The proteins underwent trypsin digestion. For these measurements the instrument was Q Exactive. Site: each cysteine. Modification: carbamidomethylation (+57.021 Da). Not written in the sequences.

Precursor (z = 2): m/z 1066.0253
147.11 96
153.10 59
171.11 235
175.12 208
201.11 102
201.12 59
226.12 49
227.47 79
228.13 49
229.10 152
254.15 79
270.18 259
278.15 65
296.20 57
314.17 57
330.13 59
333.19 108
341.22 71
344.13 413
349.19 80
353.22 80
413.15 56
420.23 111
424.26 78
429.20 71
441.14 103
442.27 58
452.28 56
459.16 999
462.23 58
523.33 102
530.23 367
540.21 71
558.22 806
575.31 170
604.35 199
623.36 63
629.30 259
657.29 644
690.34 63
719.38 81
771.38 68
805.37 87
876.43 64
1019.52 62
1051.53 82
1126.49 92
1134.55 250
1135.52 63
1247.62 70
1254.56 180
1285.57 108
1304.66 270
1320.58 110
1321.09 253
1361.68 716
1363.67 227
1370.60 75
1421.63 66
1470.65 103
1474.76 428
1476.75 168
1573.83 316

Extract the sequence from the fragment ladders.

A neutral mass of 2130.036 Da follows from the precursor at m/z 1066.0253 with charge 2+.

y ions, from the C-terminus, starting at water plus a proton (19.018):
y1 147.11: +128.09 = K
y2 278.15: +131.04 = M
y3 349.19: +71.04 = A
y4 420.23: +71.04 = A
y6 604.35: +184.12 = possibly A + L/I (order not shown)
y7 719.38: +115.03 = D
y(n) 1019.52: +300.14 = possibly H + Y, or N + W (order not shown)
y(n) 1134.55: +115.03 = D
y(n) 1247.62: +113.07 = L/I
y(n) 1304.66: +57.04 = G
y(n) 1361.68: +57.02 = G
y(n) 1474.76: +113.08 = L/I
y(n) 1573.83: +99.07 = V
MH+ - last y ion: 557.21 = residues not identified by this step

b series | from N-terminus | start H+ (1.007):
b2 229.10: +228.09 = possibly D + L/I, or E + V, or M + P, or N + N (order not shown)
b3 344.13: +115.03 = D
b4 459.16: +115.03 = D
b5 558.22: +99.06 = V
b6 657.29: +99.07 = V

Combined: [228.09]DDVVLGGLD[300.14]D[184.12]AAMK. These steps give only the mass of each gap. I and L are not distinguished.

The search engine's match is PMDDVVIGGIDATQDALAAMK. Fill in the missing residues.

228.09 = PM (calculated 228.093)
300.14 = ATQ (calculated 300.143)
184.12 = AL (calculated 184.121)
Calculated mass 2130.034 Da; observed 2130.036 Da.

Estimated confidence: 99%
Fragment assignments:
147.11	y1
171.11	int IG
201.11	a2
228.13	int IGG
229.10	b2
270.18	int VIG
278.15	y2
314.17	int DVV
330.13	int DDV
341.22	int IGGI
344.13	b3
349.19	y3
420.23	y4
429.20	int DDVV
441.14	b4-H2O
459.16	b4
530.23	a5
540.21	b5-H2O
558.22	b5
604.35	y6
629.30	a6
657.29	b6
719.38	y7
1019.52	y10
1134.55	y11
1247.62	y12
1304.66	y13
1361.68	y14
1474.76	y15
1573.83	y16